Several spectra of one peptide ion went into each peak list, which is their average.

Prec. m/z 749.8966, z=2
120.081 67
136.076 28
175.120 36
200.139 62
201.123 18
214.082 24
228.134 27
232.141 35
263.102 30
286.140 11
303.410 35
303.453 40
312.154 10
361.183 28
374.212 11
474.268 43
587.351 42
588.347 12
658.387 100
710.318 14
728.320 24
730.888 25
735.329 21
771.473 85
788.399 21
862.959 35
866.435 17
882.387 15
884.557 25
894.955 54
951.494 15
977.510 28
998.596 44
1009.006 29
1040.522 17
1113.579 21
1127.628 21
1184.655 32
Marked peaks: 175.120 is y1 +R; 232.141 is y2 +G; 361.183 is y3 +E; 474.268 is y4 +L; 587.351 is y5 +L; 658.387 is y6 +A; 771.473 is y7 +L; 884.557 is y8 +L; 998.596 is y9 +N; 1184.655 is y11 +GE; 214.082 is b2 +[Acetyl]-GN; 728.320 is b7; 710.318 is b7-18; 200.139 is int. NL-28; 228.134 is int. NL; 588.347 is y5 isotope
Best match: [Acetyl]-GNTGENLLALLEGR
Conf.: very high
Alternative assignments: -
Formula: C63H107N19O23; Calculated mass: 1497.7787 Da; Explained intensity: 53%; Cleavages seen: 11 of 13; Source protein: Small ribosomal subunit protein uS4 (rpsD, P0A7V8); Order not shown by the fragments: G1-N2, G4-E5

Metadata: In terms of species, the sample is from Escherichia coli. Fragmentation: HCD.